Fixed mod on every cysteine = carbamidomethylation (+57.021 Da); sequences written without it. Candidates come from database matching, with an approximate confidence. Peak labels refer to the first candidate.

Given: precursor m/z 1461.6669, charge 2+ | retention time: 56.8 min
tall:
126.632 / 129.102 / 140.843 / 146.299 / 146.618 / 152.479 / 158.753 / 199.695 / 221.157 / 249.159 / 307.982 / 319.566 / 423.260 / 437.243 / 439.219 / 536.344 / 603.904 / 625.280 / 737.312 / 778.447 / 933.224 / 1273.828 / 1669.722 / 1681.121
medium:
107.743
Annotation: {"y1-H2O": 129.10, "y3": 423.26, "b4": 439.22, "y4": 536.34, "b6": 625.28, "y6": 778.45}
Plausible peptides:
1. (pyro)-QVLDADGWFHTGDLGTM(ox)DADQNIYIK [possible, 60%]

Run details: organism=Prevotella intermedia ATCC 25611 = DSM 20706. Sample conditions: strain: ATCC 25611. Protease used: trypsin. Run on Orbitrap Fusion Lumos.